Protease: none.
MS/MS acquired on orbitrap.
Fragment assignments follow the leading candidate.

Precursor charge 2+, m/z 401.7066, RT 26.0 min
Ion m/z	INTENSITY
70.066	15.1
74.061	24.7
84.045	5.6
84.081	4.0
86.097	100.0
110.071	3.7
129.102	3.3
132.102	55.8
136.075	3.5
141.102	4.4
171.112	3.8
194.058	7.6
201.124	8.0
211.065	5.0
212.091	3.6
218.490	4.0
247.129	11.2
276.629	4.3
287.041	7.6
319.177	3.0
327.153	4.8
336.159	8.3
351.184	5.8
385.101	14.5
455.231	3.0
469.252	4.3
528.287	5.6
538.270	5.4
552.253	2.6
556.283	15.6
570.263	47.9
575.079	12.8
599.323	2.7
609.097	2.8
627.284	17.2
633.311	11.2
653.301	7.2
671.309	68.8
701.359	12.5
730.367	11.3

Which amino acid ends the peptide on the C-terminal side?
Leucine or isoleucine, symbol L/I.

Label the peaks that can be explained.
y1 132.102; y2 247.129; y7 701.359; y7^2+ 351.184; b5 469.252; b6 556.283; b7 671.309; b7^2+ 336.159; b6-H2O 538.270; b7-H2O 653.301; b7-H2O^2+ 327.153; a1 74.061; a2 171.112; a6 528.287; internal-PRGGSD 570.263; P immonium 70.066; L/I immonium 86.097

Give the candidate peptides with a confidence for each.
TPRGGSDL
Assignment confidence: near certain

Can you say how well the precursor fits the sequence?
The m/z should be 401.7063 in theory, so the error is +0.7 ppm.

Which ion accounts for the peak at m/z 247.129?
m/z 247.129 represents y2, namely the last 2 residues (DL), charge 1+.

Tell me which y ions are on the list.
y1, y2 and y7.